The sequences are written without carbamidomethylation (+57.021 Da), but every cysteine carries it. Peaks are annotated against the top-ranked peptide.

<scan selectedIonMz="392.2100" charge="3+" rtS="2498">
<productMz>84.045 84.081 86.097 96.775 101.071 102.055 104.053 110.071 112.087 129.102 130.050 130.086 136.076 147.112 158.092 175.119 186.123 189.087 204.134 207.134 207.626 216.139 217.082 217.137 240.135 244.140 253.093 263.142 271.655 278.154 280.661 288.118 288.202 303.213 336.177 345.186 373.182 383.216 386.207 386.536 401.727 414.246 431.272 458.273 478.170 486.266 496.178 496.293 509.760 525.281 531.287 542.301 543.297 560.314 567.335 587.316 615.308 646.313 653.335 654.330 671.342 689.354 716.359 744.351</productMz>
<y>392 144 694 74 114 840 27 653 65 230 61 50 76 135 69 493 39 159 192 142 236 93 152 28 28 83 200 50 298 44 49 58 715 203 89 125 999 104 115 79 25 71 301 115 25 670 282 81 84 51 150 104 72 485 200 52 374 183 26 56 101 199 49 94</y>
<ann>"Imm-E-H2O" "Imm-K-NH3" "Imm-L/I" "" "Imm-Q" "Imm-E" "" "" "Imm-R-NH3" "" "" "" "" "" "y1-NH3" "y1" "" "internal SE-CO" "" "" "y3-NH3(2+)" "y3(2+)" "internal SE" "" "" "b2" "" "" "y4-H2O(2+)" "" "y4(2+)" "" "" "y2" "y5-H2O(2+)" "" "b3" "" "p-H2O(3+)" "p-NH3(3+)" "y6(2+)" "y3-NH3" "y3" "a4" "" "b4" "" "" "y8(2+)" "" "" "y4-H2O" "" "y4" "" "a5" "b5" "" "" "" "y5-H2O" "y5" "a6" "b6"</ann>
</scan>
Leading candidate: RSELEEQKR, 99%
Mods: none
Formula: C47H83N17O18
Precursor error: -1.7 ppm
Bonds covered: 8 of 8
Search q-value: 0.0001
Residues the ladder does not order: none

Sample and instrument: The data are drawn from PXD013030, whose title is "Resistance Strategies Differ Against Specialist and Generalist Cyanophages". Protease: trypsin. MS/MS on Q Exactive, fragmentation by HCD.